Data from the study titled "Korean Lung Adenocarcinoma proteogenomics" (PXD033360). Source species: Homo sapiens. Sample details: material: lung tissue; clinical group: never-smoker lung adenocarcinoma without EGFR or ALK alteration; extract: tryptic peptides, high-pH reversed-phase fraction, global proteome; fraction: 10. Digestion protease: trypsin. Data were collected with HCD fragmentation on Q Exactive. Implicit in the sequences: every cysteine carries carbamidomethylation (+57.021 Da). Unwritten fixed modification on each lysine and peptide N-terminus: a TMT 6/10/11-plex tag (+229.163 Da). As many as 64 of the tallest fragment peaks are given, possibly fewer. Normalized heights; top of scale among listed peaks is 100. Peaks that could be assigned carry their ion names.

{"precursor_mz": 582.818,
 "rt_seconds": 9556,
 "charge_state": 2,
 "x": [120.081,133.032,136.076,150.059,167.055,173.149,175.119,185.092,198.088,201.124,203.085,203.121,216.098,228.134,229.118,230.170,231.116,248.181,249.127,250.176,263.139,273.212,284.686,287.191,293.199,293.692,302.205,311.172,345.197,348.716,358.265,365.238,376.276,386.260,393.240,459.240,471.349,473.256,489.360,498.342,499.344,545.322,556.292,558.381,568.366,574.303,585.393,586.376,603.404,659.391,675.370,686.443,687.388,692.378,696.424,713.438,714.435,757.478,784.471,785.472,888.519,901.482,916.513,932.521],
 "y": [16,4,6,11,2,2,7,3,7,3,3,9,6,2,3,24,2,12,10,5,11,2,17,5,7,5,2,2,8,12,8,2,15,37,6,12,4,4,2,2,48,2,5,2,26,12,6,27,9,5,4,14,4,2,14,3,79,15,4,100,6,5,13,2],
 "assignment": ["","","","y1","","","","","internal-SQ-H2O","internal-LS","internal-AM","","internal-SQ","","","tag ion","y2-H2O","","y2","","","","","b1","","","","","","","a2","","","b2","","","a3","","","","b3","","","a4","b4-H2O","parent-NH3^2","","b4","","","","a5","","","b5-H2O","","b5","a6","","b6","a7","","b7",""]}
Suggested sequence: GVLSQAMVM
Assignment confidence: 0.99
Modified residues: only the fixed ones
Formula: C47[13C]4H90N11[15N]O14S2
Bond coverage: 8 of 8
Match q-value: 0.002
Protein match: Aminoacyl tRNA synthase complex-interacting multifunctional protein 1 (AIMP1, Q12904)
Location: 220-228
Neutral mass: 1163.621 Da
Termini: one end was not made by the enzyme
Order not shown by the fragments: none